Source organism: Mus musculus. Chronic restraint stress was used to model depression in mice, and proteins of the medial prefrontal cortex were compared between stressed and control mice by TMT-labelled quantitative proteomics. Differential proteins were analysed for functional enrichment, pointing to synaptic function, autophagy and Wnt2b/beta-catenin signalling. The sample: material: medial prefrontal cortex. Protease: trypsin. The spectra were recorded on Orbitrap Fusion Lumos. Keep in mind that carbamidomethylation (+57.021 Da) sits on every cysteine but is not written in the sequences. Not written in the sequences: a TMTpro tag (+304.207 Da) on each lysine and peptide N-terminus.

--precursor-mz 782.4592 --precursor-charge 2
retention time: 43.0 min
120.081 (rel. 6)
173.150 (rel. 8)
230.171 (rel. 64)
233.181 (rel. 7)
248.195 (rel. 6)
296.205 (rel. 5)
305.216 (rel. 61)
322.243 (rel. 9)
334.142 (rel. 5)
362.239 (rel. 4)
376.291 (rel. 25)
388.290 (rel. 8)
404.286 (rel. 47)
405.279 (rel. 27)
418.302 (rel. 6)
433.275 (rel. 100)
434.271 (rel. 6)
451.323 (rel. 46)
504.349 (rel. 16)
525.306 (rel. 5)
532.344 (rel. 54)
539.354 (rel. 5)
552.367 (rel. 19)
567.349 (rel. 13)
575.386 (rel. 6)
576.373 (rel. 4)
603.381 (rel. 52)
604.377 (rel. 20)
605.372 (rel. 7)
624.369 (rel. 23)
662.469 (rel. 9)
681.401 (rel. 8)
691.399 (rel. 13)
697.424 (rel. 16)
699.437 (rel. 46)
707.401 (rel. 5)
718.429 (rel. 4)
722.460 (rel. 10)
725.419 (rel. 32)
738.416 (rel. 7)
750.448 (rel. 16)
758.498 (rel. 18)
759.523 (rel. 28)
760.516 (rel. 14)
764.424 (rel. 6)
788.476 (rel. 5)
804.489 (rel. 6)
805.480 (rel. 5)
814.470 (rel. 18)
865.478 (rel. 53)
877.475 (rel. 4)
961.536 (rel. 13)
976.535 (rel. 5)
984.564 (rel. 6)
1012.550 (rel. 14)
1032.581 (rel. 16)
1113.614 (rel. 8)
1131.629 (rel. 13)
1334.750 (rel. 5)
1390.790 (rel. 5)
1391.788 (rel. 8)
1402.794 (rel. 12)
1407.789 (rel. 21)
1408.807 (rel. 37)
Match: QVAFDFTK
ID confidence: very high
Modified residues: only the fixed ones; Calculated mass: 1562.8954 Da; Share of listed intensity explained: 52%; Backbone bonds with an ion: 7 of 7; Taxon: Mus musculus; Order not shown by the fragments: none
Ion assignments:
120.08	imm F
305.22	whole tag
334.14	internal AFD
405.28	a1
433.28	b1
451.32	y1
504.35	a2
532.34	b2
552.37	y2
575.39	a3
603.38	b3
699.44	y3
722.46	a4
750.45	b4
814.47	y4
865.48	b5
961.54	y5
1012.55	b6
1032.58	y6
1113.61	y7-H2O
1131.63	y7